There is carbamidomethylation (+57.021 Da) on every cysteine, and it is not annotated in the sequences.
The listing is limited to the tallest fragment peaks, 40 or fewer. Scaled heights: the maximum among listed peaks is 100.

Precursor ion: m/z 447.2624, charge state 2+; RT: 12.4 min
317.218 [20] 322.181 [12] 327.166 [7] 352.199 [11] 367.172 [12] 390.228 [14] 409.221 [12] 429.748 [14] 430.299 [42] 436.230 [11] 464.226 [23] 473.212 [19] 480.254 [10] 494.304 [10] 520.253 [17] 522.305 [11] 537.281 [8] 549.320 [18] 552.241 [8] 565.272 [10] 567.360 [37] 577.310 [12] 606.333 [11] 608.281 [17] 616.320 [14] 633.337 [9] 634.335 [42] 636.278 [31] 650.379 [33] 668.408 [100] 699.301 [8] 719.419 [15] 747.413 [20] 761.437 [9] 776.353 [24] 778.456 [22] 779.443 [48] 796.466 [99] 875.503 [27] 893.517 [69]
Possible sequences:
  PQTHLGLK (0.99)
Modified residues: none
Molecular formula: C40H68N12O11
Backbone bonds with an ion: 7 of 7
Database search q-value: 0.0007
Peptide ends: one end was not made by the enzyme
Peaks accounted for:
317.22	y3
327.17	b3
352.20	internal THL
367.17	internal QTH
390.23	y7-NH3 2+
409.22	internal THLG
430.30	y4
436.23	a4
464.23	b4
480.25	internal QTHL
567.36	y5
577.31	b5
606.33	a6
616.32	b6-H2O
634.34	b6
668.41	y6
719.42	a7
747.41	b7
778.46	y7-H2O
779.44	y7-NH3
796.47	y7
893.52	p

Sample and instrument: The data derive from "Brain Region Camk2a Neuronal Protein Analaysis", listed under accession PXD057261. organism=Mus musculus. Sample conditions: extract: BONCAT-labelled protein enrichment (DBCO beads). The peptides result from digestion with trypsin. Tandem mass spectra were obtained on timsTOF Pro.